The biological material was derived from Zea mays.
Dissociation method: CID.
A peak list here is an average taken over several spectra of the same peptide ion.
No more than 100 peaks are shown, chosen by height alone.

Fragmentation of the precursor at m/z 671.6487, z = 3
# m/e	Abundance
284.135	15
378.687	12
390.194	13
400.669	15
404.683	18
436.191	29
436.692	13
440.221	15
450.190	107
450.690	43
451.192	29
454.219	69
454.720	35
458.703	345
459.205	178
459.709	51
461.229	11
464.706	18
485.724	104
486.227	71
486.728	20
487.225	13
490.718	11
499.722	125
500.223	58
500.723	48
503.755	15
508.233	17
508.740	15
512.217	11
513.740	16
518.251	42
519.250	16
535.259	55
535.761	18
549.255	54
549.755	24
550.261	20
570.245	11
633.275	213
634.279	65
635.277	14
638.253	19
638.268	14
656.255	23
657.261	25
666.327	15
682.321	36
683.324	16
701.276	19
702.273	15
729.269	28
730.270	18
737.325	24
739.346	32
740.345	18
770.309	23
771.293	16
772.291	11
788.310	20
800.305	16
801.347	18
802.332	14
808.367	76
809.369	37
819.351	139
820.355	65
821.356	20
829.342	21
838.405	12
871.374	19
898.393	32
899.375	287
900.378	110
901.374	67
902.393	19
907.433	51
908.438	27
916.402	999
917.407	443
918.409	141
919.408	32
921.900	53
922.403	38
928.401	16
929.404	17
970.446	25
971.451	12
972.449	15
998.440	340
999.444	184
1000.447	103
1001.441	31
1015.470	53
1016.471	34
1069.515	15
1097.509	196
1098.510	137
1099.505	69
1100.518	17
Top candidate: AVC(cam)THLGC(cam)VVPWN(deam)GAENK (prob. 99%)
Mods: carbamidomethylation on C3, carbamidomethylation on C8 and deamidation on N13
Chemical formula: C86H133N25O27S2
Calculated monoisotopic mass: 2011.9244 Da
Explained intensity: 83%
Order not shown by the fragments: A1-V2, C3-L6, E16-K18
Identified fragments: {"390.19": "y3", "461.23": "y4", "518.25": "y5", "633.28": "y6", "819.35": "y7", "916.40": "y8", "458.70": "y8++", "1015.47": "y9", "508.23": "y9++", "921.90": "y16++", "682.32": "b6", "739.35": "b7", "899.38": "b8", "450.19": "b8++", "998.44": "b9", "499.72": "b9++", "1097.51": "b10", "549.26": "b10++", "801.35": "y7-H2O", "802.33": "y7-NH3", "898.39": "y8-H2O", "490.72": "b9-H2O++", "871.37": "a8", "970.45": "a9", "1069.52": "a10", "284.14": "int. PW", "512.22": "int. C(cam)THL", "656.26": "int. PWN(deam)GAE", "450.69": "b8++ iso1", "451.19": "b8++ iso2", "459.21": "y8++ iso1", "459.71": "y8++ iso2", "500.22": "b9++ iso1", "500.72": "b9++ iso2", "508.74": "y9++ iso1", "519.25": "y5 iso1", "549.76": "b10++ iso1", "550.26": "b10++ iso2", "634.28": "y6 iso1", "635.28": "y6 iso2", "683.32": "b6 iso1", "740.35": "b7 iso1", "820.36": "y7 iso1", "821.36": "y7 iso2", "900.38": "b8 iso1", "901.37": "b8 iso2", "917.41": "y8 iso1", "918.41": "y8 iso2", "919.41": "y8 iso3", "922.40": "y16++ iso1", "971.45": "a9 iso1", "999.44": "b9 iso1", "1000.45": "b9 iso2", "1001.44": "b9 iso3", "1016.47": "y9 iso1", "1098.51": "b10 iso1", "1099.51": "b10 iso2", "1100.52": "b10 iso3"}